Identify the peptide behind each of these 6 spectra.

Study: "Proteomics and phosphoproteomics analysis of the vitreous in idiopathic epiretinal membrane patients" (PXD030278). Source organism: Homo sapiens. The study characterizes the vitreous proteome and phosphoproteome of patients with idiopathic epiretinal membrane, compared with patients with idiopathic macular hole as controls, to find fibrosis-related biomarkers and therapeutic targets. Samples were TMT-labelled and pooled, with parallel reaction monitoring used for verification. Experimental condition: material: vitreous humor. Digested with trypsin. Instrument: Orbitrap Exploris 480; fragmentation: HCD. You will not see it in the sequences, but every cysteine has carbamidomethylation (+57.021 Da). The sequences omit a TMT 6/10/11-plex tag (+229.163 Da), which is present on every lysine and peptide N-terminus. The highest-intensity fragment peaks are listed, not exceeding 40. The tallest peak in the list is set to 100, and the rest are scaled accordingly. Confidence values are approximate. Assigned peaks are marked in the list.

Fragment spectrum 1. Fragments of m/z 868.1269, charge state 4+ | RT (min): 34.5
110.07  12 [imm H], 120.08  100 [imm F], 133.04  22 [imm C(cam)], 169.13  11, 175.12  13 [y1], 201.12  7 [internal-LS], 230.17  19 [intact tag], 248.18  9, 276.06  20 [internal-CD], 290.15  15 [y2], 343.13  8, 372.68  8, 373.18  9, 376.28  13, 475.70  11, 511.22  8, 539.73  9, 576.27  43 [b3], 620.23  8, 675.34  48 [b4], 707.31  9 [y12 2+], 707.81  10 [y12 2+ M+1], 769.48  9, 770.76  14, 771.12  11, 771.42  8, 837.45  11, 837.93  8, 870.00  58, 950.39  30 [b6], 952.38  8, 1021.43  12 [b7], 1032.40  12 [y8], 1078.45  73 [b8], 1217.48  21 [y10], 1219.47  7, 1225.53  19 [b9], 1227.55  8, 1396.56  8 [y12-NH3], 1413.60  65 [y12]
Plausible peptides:
  EGCVCDAGFVLSGDTCVPVGQCGCLHDDR, 90%
Chemical formula: C137[13C]4H222N41[15N]O50S5; Theoretical neutral mass: 3468.4828 Da; Bonds covered: 11 of 28; Taxon: Homo sapiens; Observed mass: 3468.478 Da; Stretches of unproven order: E1-C3, C5-D6, V10-V17, P18-V19, G20-Q21, C22-D27

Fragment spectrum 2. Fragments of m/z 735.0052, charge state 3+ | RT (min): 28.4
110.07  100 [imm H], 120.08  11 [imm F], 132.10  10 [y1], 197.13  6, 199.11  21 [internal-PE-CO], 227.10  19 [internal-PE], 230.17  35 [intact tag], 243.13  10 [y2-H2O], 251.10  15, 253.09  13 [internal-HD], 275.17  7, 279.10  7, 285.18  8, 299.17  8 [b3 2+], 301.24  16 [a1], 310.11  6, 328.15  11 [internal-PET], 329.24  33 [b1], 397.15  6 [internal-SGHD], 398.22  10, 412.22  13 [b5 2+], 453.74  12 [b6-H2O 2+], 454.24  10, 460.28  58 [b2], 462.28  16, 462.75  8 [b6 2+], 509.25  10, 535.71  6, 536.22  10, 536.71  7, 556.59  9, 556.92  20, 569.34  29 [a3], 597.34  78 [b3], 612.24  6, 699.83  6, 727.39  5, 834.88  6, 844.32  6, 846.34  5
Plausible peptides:
  VMHPETMNTSGHDFEEL, 90%
Chemical formula: C91[13C]4H144N23[15N]O32S2; Theoretical neutral mass: 2201.9924 Da; Bonds covered: 6 of 16; Taxon: Homo sapiens; Observed mass: 2201.994 Da; Stretches of unproven order: P4-E5, M7-E16

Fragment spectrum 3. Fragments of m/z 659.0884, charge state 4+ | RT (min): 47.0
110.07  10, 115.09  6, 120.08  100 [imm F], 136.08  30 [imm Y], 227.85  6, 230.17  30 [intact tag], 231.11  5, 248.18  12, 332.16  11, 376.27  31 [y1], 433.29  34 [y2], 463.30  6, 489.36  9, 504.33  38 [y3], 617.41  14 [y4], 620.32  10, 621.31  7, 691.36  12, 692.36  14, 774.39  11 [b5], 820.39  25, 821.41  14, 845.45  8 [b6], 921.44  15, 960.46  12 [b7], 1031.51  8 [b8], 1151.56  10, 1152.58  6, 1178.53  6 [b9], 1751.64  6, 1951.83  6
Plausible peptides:
  IMNGEADAM[+15.9949]SLDGGFVYIAGK, 90%
Chemical formula: C110[13C]8H187N25[15N]2O36S2; Theoretical neutral mass: 2632.3283 Da; Bonds covered: 9 of 20; Taxon: Homo sapiens; Observed mass: 2632.324 Da; Stretches of unproven order: I1-E5, S10-Y17

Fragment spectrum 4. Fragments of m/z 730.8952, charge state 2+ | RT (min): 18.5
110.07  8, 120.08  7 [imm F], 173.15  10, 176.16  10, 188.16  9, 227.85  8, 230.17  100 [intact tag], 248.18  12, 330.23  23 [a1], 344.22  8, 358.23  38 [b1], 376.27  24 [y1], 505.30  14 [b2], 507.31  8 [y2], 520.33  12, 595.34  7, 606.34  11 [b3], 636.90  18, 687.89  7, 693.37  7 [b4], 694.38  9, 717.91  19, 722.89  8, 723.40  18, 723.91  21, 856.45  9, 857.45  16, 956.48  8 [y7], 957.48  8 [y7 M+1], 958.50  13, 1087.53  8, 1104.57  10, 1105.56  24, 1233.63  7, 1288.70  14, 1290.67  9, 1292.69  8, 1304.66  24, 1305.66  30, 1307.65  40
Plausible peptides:
  QFTSSSSMK, 99%
Chemical formula: C57[13C]8H107N13[15N]2O20S; Theoretical neutral mass: 1459.7747 Da; Bonds covered: 6 of 8; Observed mass: 1459.776 Da; Stretches of unproven order: none

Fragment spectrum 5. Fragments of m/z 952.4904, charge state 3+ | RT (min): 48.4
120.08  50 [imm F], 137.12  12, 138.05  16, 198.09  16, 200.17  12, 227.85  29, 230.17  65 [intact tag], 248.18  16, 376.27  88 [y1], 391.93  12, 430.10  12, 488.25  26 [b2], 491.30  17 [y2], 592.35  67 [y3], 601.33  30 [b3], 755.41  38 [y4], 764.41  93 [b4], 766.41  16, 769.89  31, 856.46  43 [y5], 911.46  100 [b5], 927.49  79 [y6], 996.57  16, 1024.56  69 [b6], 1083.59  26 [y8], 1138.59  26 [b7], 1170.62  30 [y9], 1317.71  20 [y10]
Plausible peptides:
  EEIYFLNTNNAFSGVATYTDK, 99%
Chemical formula: C124[13C]8H197N27[15N]2O41; Theoretical neutral mass: 2854.4431 Da; Bonds covered: 15 of 20; Taxon: Homo sapiens; Observed mass: 2854.449 Da; Stretches of unproven order: E1-E2, T8-A11, G14-V15

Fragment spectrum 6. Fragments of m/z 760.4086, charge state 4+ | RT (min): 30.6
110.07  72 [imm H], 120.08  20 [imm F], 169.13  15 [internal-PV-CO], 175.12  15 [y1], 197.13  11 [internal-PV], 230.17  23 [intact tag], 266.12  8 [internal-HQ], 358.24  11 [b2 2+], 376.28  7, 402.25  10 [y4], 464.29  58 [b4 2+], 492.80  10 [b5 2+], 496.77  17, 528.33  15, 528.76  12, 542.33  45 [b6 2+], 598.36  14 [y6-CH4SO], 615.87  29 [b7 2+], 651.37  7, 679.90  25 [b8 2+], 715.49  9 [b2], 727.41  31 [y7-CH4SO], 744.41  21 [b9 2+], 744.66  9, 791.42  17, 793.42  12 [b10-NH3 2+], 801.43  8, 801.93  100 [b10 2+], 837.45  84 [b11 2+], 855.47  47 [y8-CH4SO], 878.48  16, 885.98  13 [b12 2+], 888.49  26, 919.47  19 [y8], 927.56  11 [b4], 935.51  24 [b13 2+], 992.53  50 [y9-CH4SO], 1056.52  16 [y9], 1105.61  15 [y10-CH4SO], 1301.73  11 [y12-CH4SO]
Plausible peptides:
  QKPDGVFQEDAPVIHQEM[+15.9949]IGGLR, 99%
Chemical formula: C128[13C]8H218N34[15N]2O40S; Theoretical neutral mass: 3037.6061 Da; Bonds covered: 15 of 22; Taxon: Homo sapiens; Observed mass: 3037.605 Da; Stretches of unproven order: Q1-K2, P3-D4, Q16-I19, G20-L22